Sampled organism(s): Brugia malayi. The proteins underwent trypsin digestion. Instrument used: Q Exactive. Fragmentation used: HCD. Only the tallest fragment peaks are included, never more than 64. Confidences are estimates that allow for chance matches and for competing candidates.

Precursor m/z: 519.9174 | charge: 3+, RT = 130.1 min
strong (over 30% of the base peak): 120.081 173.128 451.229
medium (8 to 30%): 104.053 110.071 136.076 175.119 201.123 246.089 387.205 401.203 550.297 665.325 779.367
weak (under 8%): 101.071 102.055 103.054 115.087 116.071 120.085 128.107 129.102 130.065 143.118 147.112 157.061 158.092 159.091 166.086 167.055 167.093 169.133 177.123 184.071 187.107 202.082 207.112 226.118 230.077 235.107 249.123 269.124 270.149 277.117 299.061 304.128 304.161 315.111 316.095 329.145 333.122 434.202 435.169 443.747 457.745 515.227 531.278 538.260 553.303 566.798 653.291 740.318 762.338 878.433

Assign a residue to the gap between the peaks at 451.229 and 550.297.
That is a gap of 99.068, so it matches valine (V) (residue mass 99.068).

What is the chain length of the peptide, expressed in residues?
Its length is 13 residues.

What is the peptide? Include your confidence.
{"SIMNSFVNDVFER": "very strong"}

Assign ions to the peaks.
120.081: immonium F
173.128: a2
451.229: y3
175.119: y1
550.297: y4
779.367: b7
104.053: immonium M
201.123: b2
665.325: y5
246.089: int MN
315.111: int MNS-H2O
202.082: int NS
249.123: int FE-CO
230.077: int ND
304.161: y2
158.092: y1-NH3
333.122: int MNS
878.433: y7
207.112: int SF-CO
329.145: int VND
226.118: y3++
102.055: immonium E
434.202: y3-NH3
277.117: int FE
184.071: int NS-H2O
515.227: b5-H2O
235.107: int SF

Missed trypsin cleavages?
None present.

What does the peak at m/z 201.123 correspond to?
The annotation at m/z 201.123 is b2, which stands for the first 2 residues (SI), charge 1+.

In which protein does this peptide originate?
Histone H2B (Bm2874, A0A0K0J7V2), residues 159 to 171 (shared; other genes: 3).

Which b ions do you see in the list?
b2 and b7.